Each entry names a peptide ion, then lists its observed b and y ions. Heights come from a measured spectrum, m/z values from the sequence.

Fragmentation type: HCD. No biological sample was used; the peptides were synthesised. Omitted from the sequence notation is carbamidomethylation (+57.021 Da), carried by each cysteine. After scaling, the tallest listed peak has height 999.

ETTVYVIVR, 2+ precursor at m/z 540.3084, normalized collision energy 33
{"mz": 175.119, "int": 259} (y1+)
{"mz": 231.098, "int": 37} (b2+)
{"mz": 274.187, "int": 58} (y2+)
{"mz": 332.145, "int": 30} (b3+)
{"mz": 387.271, "int": 184} (y3+)
{"mz": 475.787, "int": 17} (y8++)
{"mz": 486.340, "int": 290} (y4+)
{"mz": 649.403, "int": 999} (y5+)
{"mz": 748.472, "int": 237} (y6+)
{"mz": 849.519, "int": 246} (y7+)

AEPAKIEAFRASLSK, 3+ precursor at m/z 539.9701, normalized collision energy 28
{"mz": 147.113, "int": 62} (y1+)
{"mz": 201.087, "int": 374} (b2+)
{"mz": 234.145, "int": 47} (y2+)
{"mz": 298.140, "int": 15} (b3+)
{"mz": 347.229, "int": 7} (y3+)
{"mz": 369.177, "int": 9} (b4+)
{"mz": 404.737, "int": 2} (y7++)
{"mz": 434.261, "int": 6} (y4+)
{"mz": 440.256, "int": 47} (y8++)
{"mz": 504.777, "int": 36} (y9++)
{"mz": 505.298, "int": 23} (y5+)
{"mz": 557.306, "int": 4} (b10++)
{"mz": 561.319, "int": 110} (y10++)
{"mz": 610.356, "int": 11} (b6+)
{"mz": 625.367, "int": 202} (y11++)
{"mz": 660.885, "int": 147} (y12++)
{"mz": 661.399, "int": 87} (y6+)
{"mz": 692.883, "int": 12} (b13++)
{"mz": 709.412, "int": 999} (y13++)
{"mz": 736.399, "int": 27} (b14++)
{"mz": 739.398, "int": 4} (b7+)
{"mz": 773.933, "int": 8} (y14++)
{"mz": 808.468, "int": 8} (y7+)
{"mz": 879.505, "int": 16} (y8+)
{"mz": 1008.547, "int": 33} (y9+)
{"mz": 1121.631, "int": 22} (y10+)
{"mz": 1249.726, "int": 2} (y11+)

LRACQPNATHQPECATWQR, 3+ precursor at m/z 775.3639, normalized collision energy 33
{"mz": 175.119, "int": 120} (y1+)
{"mz": 456.229, "int": 35} (b8++)
{"mz": 524.237, "int": 92} (y8++)
{"mz": 575.283, "int": 178} (b10++)
{"mz": 590.305, "int": 43} (y4+)
{"mz": 629.319, "int": 129} (b5+)
{"mz": 639.312, "int": 438} (b11++)
{"mz": 656.796, "int": 37} (y10++)
{"mz": 821.372, "int": 107} (y6+)
{"mz": 840.414, "int": 39} (b7+)
{"mz": 911.452, "int": 98} (b8+)
{"mz": 1012.499, "int": 259} (b9+)
{"mz": 1047.468, "int": 999} (y8+)
{"mz": 1149.558, "int": 155} (b10+)
{"mz": 1175.526, "int": 106} (y9+)

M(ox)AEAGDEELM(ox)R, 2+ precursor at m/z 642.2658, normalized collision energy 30
{"mz": 175.119, "int": 112} (y1+)
{"mz": 219.080, "int": 999} (b2+)
{"mz": 322.154, "int": 75} (y2+)
{"mz": 348.122, "int": 740} (b3+)
{"mz": 419.159, "int": 132} (b4+)
{"mz": 433.190, "int": 9} (y7++)
{"mz": 435.238, "int": 120} (y3+)
{"mz": 468.708, "int": 28} (y8++)
{"mz": 476.181, "int": 12} (b5+)
{"mz": 533.229, "int": 12} (y9++)
{"mz": 564.281, "int": 121} (y4+)
{"mz": 568.748, "int": 26} (y10++)
{"mz": 591.208, "int": 23} (b6+)
{"mz": 693.324, "int": 216} (y5+)
{"mz": 808.351, "int": 154} (y6+)
{"mz": 849.293, "int": 10} (b8+)
{"mz": 865.372, "int": 791} (y7+)
{"mz": 936.409, "int": 883} (y8+)
{"mz": 1065.452, "int": 513} (y9+)
{"mz": 1136.489, "int": 138} (y10+)

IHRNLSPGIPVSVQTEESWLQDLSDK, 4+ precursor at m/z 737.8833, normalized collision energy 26
{"mz": 147.113, "int": 309} (y1+)
{"mz": 175.090, "int": 89} (y3++)
{"mz": 251.150, "int": 120} (b2+)
{"mz": 262.140, "int": 203} (y2+)
{"mz": 349.172, "int": 333} (y3+)
{"mz": 361.209, "int": 180} (b6++)
{"mz": 409.716, "int": 132} (y7++)
{"mz": 438.246, "int": 339} (b8++)
{"mz": 462.256, "int": 153} (y4+)
{"mz": 494.788, "int": 999} (b9++)
{"mz": 533.970, "int": 131} (b15+++)
{"mz": 543.314, "int": 190} (b10++)
{"mz": 546.272, "int": 82} (y9++)
{"mz": 577.283, "int": 443} (y5+)
{"mz": 592.849, "int": 298} (b11++)
{"mz": 636.365, "int": 348} (b12++)
{"mz": 675.315, "int": 92} (y11++)
{"mz": 685.899, "int": 208} (b13++)
{"mz": 705.341, "int": 908} (y6+)
{"mz": 749.928, "int": 322} (b14++)
{"mz": 800.452, "int": 187} (b15++)
{"mz": 818.425, "int": 839} (y7+)
{"mz": 864.973, "int": 162} (b16++)
{"mz": 867.454, "int": 146} (b23+++)
{"mz": 896.464, "int": 181} (b24+++)
{"mz": 929.495, "int": 290} (b17++)
{"mz": 973.010, "int": 330} (b18++)
{"mz": 988.569, "int": 891} (b9+)
{"mz": 1004.505, "int": 460} (y8+)
{"mz": 1091.537, "int": 401} (y9+)
{"mz": 1220.579, "int": 232} (y10+)

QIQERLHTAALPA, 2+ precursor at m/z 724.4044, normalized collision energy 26
{"mz": 187.108, "int": 430} (y2+)
{"mz": 242.150, "int": 12} (b2+)
{"mz": 300.192, "int": 56} (y3+)
{"mz": 370.208, "int": 3} (b3+)
{"mz": 442.266, "int": 2} (y5+)
{"mz": 453.251, "int": 20} (b7++)
{"mz": 503.775, "int": 51} (b8++)
{"mz": 539.294, "int": 167} (b9++)
{"mz": 539.804, "int": 19} (y10++)
{"mz": 543.314, "int": 7} (y6+)
{"mz": 574.812, "int": 999} (b10++)
{"mz": 603.833, "int": 2} (y11++)
{"mz": 631.354, "int": 906} (b11++)
{"mz": 655.352, "int": 6} (b5+)
{"mz": 679.881, "int": 33} (b12++)
{"mz": 680.373, "int": 15} (y7+)
{"mz": 768.436, "int": 18} (b6+)
{"mz": 905.495, "int": 41} (b7+)
{"mz": 949.558, "int": 6} (y9+)
{"mz": 1006.543, "int": 14} (b8+)
{"mz": 1077.580, "int": 21} (b9+)
{"mz": 1078.600, "int": 7} (y10+)
{"mz": 1148.617, "int": 70} (b10+)
{"mz": 1206.659, "int": 16} (y11+)
{"mz": 1261.701, "int": 411} (b11+)

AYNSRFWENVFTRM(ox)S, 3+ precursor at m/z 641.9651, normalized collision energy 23
{"mz": 106.050, "int": 9} (y1+)
{"mz": 235.108, "int": 181} (b2+)
{"mz": 253.085, "int": 26} (y2+)
{"mz": 296.646, "int": 8} (b5++)
{"mz": 329.155, "int": 134} (y5++)
{"mz": 349.151, "int": 28} (b3+)
{"mz": 370.180, "int": 8} (b6++)
{"mz": 378.689, "int": 31} (y6++)
{"mz": 409.186, "int": 58} (y3+)
{"mz": 435.711, "int": 32} (y7++)
{"mz": 463.219, "int": 49} (b7++)
{"mz": 500.232, "int": 20} (y8++)
{"mz": 510.234, "int": 303} (y4+)
{"mz": 527.741, "int": 116} (b8++)
{"mz": 584.762, "int": 398} (b9++)
{"mz": 592.284, "int": 56} (b5+)
{"mz": 634.296, "int": 324} (b10++)
{"mz": 657.302, "int": 999} (y5+)
{"mz": 666.806, "int": 7} (y10++)
{"mz": 707.831, "int": 17} (b11++)
{"mz": 739.352, "int": 51} (b6+)
{"mz": 744.856, "int": 25} (y11++)
{"mz": 756.371, "int": 114} (y6+)
{"mz": 758.354, "int": 15} (b12++)
{"mz": 788.372, "int": 92} (y12++)
{"mz": 836.405, "int": 50} (b13++)
{"mz": 845.394, "int": 472} (y13++)
{"mz": 870.414, "int": 125} (y7+)
{"mz": 909.923, "int": 8} (b14++)
{"mz": 925.432, "int": 71} (b7+)
{"mz": 926.925, "int": 31} (y14++)
{"mz": 999.456, "int": 36} (y8+)
{"mz": 1054.474, "int": 77} (b8+)
{"mz": 1168.517, "int": 117} (b9+)
{"mz": 1267.585, "int": 34} (b10+)

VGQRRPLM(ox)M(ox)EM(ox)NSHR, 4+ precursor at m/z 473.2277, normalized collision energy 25
{"mz": 175.119, "int": 249} (y1+)
{"mz": 200.109, "int": 263} (y3++)
{"mz": 257.130, "int": 95} (y4++)
{"mz": 299.183, "int": 151} (b5++)
{"mz": 312.178, "int": 634} (y2+)
{"mz": 318.848, "int": 179} (b8+++)
{"mz": 330.648, "int": 238} (y5++)
{"mz": 367.860, "int": 187} (b9+++)
{"mz": 399.210, "int": 601} (y3+)
{"mz": 410.874, "int": 505} (b10+++)
{"mz": 459.886, "int": 550} (b11+++)
{"mz": 477.769, "int": 282} (b8++)
{"mz": 513.253, "int": 999} (y4+)
{"mz": 526.911, "int": 114} (b13+++)
{"mz": 551.286, "int": 374} (b9++)
{"mz": 578.605, "int": 135} (y13+++)
{"mz": 615.808, "int": 870} (b10++)
{"mz": 689.325, "int": 255} (b11++)
{"mz": 746.347, "int": 167} (b12++)

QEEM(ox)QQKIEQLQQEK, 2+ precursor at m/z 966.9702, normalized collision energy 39
{"mz": 147.113, "int": 979} (y1+)
{"mz": 258.108, "int": 999} (b2+)
{"mz": 404.214, "int": 709} (y3+)
{"mz": 532.273, "int": 327} (y4+)
{"mz": 534.186, "int": 394} (b4+)
{"mz": 902.458, "int": 357} (y7+)
{"mz": 1015.542, "int": 421} (y8+)

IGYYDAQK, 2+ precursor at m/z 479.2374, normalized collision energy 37
{"mz": 147.113, "int": 999} (y1+)
{"mz": 171.113, "int": 342} (b2+)
{"mz": 275.171, "int": 245} (y2+)
{"mz": 346.208, "int": 316} (y3+)
{"mz": 461.235, "int": 374} (y4+)
{"mz": 624.299, "int": 280} (y5+)
{"mz": 787.362, "int": 159} (y6+)
{"mz": 844.384, "int": 646} (y7+)

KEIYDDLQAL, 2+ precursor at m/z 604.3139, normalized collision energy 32
{"mz": 132.102, "int": 445} (y1+)
{"mz": 203.139, "int": 420} (y2+)
{"mz": 258.145, "int": 33} (b2+)
{"mz": 331.198, "int": 17} (y3+)
{"mz": 371.229, "int": 171} (b3+)
{"mz": 382.677, "int": 19} (b6++)
{"mz": 439.219, "int": 24} (b7++)
{"mz": 534.292, "int": 95} (b4+)
{"mz": 649.319, "int": 124} (b5+)
{"mz": 764.346, "int": 999} (b6+)
{"mz": 877.430, "int": 494} (b7+)
{"mz": 1005.489, "int": 284} (b8+)
{"mz": 1076.526, "int": 95} (b9+)